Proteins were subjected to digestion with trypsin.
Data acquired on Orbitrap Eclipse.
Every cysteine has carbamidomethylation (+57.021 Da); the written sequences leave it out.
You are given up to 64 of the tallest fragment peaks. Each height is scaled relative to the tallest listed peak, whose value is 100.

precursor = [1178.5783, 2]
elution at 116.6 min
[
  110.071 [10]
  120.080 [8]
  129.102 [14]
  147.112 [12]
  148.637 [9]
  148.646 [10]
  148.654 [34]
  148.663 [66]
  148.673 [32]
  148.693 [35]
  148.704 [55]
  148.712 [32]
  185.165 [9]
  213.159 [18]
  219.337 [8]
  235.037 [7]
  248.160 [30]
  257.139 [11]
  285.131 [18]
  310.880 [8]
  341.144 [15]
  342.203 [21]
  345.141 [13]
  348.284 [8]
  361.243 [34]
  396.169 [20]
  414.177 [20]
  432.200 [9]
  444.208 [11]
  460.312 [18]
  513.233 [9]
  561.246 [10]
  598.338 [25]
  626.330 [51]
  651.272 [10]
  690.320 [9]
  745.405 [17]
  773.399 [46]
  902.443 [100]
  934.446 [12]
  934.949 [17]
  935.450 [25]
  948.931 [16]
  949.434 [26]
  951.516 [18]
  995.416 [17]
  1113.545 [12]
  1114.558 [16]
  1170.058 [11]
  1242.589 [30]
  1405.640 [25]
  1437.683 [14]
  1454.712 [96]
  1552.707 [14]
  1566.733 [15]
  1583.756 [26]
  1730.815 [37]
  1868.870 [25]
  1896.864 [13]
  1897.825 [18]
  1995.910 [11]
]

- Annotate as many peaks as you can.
  147.112 y1, 248.160 y2, 361.243 y3, 460.312 y4, 951.516 y8, 1454.712 y12, 1583.756 y13, 1730.815 y14, 934.446 y15++, 213.159 b2, 342.203 b3, 626.330 b5, 773.399 b6, 902.443 b7, 1113.545 b9, 1242.589 b10, 1405.640 b11, 1552.707 b12, 1896.864 b15, 948.931 b15++, 1995.910 b16, 129.102 y1-H2O, 1437.683 y12-NH3, 1566.733 y13-NH3, 185.165 a2, 598.338 a5, 745.405 a6, 1170.058 p-NH3++, 341.144 EPN internal, 345.141 TNE internal, 396.169 EFH-H2O internal, 414.177 EFH internal, 432.200 FHF internal, 444.208 TNEV internal, 561.246 EFHF internal, 651.272 PNEYF internal, 110.071 imm H, 120.080 imm F, 934.949 y15++ M+1, 935.450 y15++ M+2, 949.434 b15++ M+1, 1114.558 b9 M+1

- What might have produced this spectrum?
  - VLEFHFEPNEYFTNEVLTK (confidence 99%)

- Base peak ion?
  The peak at m/z 902.443 belongs to b7, i.e. the first 7 residues (VLEFHFE), charge 1+.